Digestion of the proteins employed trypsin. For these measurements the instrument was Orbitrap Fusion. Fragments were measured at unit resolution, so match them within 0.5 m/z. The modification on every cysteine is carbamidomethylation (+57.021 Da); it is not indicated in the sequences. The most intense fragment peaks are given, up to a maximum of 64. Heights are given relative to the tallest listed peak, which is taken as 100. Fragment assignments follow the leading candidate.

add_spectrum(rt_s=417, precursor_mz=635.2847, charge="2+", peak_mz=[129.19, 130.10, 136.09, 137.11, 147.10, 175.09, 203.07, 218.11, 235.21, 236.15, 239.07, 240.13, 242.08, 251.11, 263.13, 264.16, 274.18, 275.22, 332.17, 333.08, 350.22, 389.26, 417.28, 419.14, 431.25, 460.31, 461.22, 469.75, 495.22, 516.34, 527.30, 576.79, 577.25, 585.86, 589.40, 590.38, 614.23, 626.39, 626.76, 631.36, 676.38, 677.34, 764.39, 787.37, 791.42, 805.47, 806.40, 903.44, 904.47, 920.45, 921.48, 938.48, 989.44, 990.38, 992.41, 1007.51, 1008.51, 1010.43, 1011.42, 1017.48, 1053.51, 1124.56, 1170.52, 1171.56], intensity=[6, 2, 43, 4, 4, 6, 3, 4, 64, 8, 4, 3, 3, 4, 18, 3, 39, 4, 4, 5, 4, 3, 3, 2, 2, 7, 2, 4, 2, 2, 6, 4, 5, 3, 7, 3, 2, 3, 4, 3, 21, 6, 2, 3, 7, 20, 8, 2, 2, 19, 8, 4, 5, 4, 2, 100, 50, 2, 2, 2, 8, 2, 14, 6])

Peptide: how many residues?
A total of 11 residues.

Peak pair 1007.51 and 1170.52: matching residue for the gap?
The separation is 163.01, consistent with tyrosine (Y) at residue mass 163.06.

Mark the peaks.
175.09 -> y1 +R; 274.18 -> y2 +V; 389.26 -> y3 +D; 460.31 -> y4 +A; 589.40 -> y5 +E; 676.38 -> y6 +S; 805.47 -> y7 +E; 920.45 -> y8 +D; 1007.51 -> y9 +S; 1170.52 -> y10 +Y; 585.86 -> y10²⁺; 263.13 -> b2 +VY; 350.22 -> b3 +S; 787.37 -> y7-H2O; 903.44 -> y8-NH3; 989.44 -> y9-H2O; 332.17 -> b3-H2O; 235.21 -> a2; 626.39 -> precursor-H2O²⁺; 136.09 -> imm Y; 461.22 -> y4 isotope; 590.38 -> y5 isotope; 677.34 -> y6 isotope; 806.40 -> y7 isotope; 921.48 -> y8 isotope; 1008.51 -> y9 isotope; 1171.56 -> y10 isotope

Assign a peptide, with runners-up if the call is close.
VYSDESEADVR - firm

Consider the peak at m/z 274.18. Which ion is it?
m/z: 274.18 | Ion: y2 | Description: the last 2 residues (VR), charge 1+

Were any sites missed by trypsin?
Missed cleavages: none.